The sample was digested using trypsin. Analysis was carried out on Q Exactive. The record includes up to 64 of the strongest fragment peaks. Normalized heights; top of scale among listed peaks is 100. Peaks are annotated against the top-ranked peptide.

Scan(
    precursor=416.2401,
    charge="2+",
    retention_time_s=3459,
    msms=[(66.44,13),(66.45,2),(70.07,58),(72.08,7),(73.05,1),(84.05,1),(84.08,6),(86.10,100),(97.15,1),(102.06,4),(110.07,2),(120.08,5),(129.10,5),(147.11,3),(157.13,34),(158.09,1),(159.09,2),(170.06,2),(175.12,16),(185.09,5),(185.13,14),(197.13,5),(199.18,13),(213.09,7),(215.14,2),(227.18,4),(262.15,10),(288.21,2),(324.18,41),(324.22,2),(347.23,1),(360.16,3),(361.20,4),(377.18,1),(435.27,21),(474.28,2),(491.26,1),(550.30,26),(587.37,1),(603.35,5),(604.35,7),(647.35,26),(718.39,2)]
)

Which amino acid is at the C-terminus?
Residue: arginine (R).

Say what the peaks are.
175.12  y(1)
288.21  y(2)
435.27  y(3)
550.30  y(4)
647.35  y(5)
324.18  y(5)^2+
718.39  y(6)
185.13  b(2)
158.09  y(1)-NH3
157.13  a(2)
185.09  internal PD-CO
213.09  internal PD
360.16  internal PDF
70.07  Imm-P
86.10  Imm-L/I
120.08  Imm-F

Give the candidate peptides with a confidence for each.
LAPDFLR
Chance of being right: 0.99

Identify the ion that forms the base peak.
Assignment for m/z 86.10: Imm-L/I, i.e. the immonium ion of leucine or isoleucine.

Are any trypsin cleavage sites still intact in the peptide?
None present.

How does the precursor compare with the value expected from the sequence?
Expected m/z 416.2398; deviation +0.7 ppm.